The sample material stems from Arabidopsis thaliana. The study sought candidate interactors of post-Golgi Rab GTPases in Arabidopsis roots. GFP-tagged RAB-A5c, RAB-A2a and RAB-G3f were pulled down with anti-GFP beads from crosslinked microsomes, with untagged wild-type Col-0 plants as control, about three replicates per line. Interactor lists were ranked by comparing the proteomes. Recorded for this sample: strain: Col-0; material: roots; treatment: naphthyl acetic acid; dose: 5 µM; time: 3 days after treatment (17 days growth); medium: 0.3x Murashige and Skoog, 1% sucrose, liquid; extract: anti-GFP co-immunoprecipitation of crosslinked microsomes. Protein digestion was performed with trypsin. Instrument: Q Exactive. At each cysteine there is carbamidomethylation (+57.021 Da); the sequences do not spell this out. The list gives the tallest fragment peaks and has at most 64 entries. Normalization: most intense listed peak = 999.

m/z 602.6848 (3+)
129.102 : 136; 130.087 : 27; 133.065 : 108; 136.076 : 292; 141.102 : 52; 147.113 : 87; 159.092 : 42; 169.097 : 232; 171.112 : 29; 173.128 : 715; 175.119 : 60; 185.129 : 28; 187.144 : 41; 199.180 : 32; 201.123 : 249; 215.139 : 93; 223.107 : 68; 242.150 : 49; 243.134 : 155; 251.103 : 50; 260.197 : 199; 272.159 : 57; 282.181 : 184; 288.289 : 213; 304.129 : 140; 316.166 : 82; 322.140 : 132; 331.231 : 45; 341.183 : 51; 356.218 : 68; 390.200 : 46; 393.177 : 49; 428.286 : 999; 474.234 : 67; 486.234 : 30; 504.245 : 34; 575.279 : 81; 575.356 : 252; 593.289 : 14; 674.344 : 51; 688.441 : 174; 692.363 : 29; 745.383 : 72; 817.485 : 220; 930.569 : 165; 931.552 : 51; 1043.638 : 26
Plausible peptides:
  SLASYAVALLELFPALK | very strong
PTMs: none | Molecular formula: C87H140N18O23 | Calculated monoisotopic mass: 1805.0339 Da | Mass error: -0.7 ppm | Explained intensity: 89% | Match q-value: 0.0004 | Measured neutral mass: 1805.033 Da | Order taken from the database: S1-L2, S4-A6
Annotated peaks:
129.102 : 136 "y1-H2O"; 130.087 : 27 "y1-NH3"; 133.065 : 108 "?"; 136.076 : 292 "imm. Y"; 141.102 : 52 "internal PA-CO"; 147.113 : 87 "y1"; 159.092 : 42 "?"; 169.097 : 232 "internal PA"; 171.112 : 29 "internal AV"; 173.128 : 715 "a2"; 175.119 : 60 "?"; 185.129 : 28 "internal LA"; 187.144 : 41 "?"; 199.180 : 32 "?"; 201.123 : 249 "b2"; 215.139 : 93 "internal LE-CO"; 223.107 : 68 "internal SY-CO"; 242.150 : 49 "internal AVA"; 243.134 : 155 "internal LE"; 251.103 : 50 "internal SY"; 260.197 : 199 "y2"; 272.159 : 57 "b3"; 282.181 : 184 "internal PAL"; 288.289 : 213 "?"; 304.129 : 140 "internal ASY-H2O"; 316.166 : 82 "internal FPA"; 322.140 : 132 "internal ASY"; 331.231 : 45 "y3"; 341.183 : 51 "b4-H2O"; 356.218 : 68 "internal LLE"; 390.200 : 46 "internal ELF"; 393.177 : 49 "internal ASYA"; 428.286 : 999 "y4"; 474.234 : 67 "?"; 486.234 : 30 "?"; 504.245 : 34 "b5-H2O"; 575.279 : 81 "b6-H2O"; 575.356 : 252 "y5"; 593.289 : 14 "b6"; 674.344 : 51 "b7-H2O"; 688.441 : 174 "y6"; 692.363 : 29 "b7"; 745.383 : 72 "b8-H2O"; 817.485 : 220 "y7"; 930.569 : 165 "y8"; 931.552 : 51 "?"; 1043.638 : 26 "y9"